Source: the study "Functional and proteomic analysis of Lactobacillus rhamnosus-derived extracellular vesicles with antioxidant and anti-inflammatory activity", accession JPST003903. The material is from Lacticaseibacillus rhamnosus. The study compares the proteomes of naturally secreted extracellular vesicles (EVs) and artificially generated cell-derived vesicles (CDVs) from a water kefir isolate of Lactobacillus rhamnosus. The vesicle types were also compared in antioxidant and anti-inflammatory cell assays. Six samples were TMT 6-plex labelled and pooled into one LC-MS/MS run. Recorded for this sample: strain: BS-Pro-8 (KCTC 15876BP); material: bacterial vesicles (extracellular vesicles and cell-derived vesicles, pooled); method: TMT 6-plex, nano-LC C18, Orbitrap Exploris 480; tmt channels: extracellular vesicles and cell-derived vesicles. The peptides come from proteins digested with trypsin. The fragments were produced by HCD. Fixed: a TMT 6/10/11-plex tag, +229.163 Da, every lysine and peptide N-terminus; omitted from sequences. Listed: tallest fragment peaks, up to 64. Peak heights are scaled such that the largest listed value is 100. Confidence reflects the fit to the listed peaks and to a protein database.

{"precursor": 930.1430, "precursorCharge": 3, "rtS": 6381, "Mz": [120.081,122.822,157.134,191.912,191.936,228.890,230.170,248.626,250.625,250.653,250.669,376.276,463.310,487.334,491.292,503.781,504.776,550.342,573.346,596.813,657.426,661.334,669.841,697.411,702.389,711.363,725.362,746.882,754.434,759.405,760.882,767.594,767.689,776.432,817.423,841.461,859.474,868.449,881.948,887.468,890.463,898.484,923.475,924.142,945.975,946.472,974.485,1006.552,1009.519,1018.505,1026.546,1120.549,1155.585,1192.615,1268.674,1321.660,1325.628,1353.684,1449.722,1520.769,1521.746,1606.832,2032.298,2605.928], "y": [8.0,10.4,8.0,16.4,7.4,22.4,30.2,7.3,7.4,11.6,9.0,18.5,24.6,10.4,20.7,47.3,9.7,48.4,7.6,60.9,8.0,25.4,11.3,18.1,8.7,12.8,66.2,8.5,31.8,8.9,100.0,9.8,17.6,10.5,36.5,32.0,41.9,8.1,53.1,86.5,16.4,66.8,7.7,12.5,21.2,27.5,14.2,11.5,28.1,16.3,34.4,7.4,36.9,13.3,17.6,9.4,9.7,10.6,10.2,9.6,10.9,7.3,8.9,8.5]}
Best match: RTGIFSDADEQALEQGSGFSSK (prob. 0.99)
Modified residues: only the fixed ones
Elemental formula: C114[13C]8H192N30[15N]2O42
Mass error: -0.3 ppm
Matched intensity: 67%
Backbone bonds with an ion: 15 of 21
From protein: NCS2 family permease (BWR10_00820, A0A0D6UBY4)
Residues: 309-330
Assigned peaks: 376.276 -> y1 | 463.310 -> y2 | 550.342 -> y3 | 697.411 -> y4 | 754.434 -> y5 | 841.461 -> y6 | 898.484 -> y7 | 1026.546 -> y8 | 1155.585 -> y9 | 1268.674 -> y10 | 657.426 -> b4 | 1006.552 -> b7 | 503.781 -> b7^2+ | 1192.615 -> b9 | 596.813 -> b9^2+ | 1321.660 -> b10 | 661.334 -> b10^2+ | 1449.722 -> b11 | 725.362 -> b11^2+ | 1520.769 -> b12 | 760.882 -> b12^2+ | 817.423 -> b13^2+ | 881.948 -> b14^2+ | 945.975 -> b15^2+ | 974.485 -> b16^2+ | 1009.519 -> y8-NH3 | 504.776 -> y8-H2O^2+ | 924.142 -> precursor-H2O^3+ | 120.081 -> Imm-F | 230.170 -> intact tag | 946.472 -> b15^2+ isotope